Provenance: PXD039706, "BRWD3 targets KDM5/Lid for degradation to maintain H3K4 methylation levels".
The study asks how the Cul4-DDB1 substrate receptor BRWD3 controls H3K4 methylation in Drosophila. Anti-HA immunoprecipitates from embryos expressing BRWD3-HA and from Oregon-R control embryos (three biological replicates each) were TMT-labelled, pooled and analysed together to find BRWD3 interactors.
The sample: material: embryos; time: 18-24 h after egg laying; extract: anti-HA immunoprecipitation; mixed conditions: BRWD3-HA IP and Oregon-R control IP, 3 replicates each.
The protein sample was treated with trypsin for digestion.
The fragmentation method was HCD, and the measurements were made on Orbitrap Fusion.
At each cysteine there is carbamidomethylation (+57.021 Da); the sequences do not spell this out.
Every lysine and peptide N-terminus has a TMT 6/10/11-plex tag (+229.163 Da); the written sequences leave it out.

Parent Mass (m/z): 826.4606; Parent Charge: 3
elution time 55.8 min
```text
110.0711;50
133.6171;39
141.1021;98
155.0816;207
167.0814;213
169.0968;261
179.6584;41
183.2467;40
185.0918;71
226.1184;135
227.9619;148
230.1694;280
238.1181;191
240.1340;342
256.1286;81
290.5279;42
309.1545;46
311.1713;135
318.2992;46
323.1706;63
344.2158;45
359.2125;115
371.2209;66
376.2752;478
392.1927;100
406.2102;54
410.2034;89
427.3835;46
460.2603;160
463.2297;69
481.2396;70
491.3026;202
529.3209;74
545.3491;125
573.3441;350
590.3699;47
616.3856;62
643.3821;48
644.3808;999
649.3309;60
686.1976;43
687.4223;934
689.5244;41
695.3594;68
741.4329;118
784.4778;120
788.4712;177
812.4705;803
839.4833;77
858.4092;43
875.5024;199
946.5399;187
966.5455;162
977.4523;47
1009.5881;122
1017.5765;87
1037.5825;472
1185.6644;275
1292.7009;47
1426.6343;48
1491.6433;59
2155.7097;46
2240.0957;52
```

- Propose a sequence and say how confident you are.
  ETLAPAPGAPSAPAAASTPVDK [very strong, 99%]

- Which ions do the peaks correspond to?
  141.10 → internal AP-CO
155.08 → internal PG
167.08 → internal PS-H2O
169.10 → internal AP
185.09 → internal PS
226.12 → internal APG
230.17 → cleaved tag
238.12 → internal APS-H2O
240.13 → internal APA
256.13 → internal APS
311.17 → internal APAA
323.17 → internal PAPG
344.22 → y4²⁺
359.21 → b1
376.28 → y1
410.20 → internal PGAPS
460.26 → b2
481.24 → internal PGAPSA
491.30 → y2
545.35 → a3
573.34 → b3
590.37 → y3
616.39 → a4
644.38 → b4
687.42 → y4
741.43 → b5
784.48 → a6
788.47 → y5
812.47 → b6
875.50 → y6
946.54 → y7
966.55 → b8
1009.59 → a9
1017.58 → y8
1037.58 → b9
1185.66 → y10
1292.70 → b12

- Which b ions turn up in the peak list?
  b1, b2, b3, b4, b5, b6, b8, b9 and b12.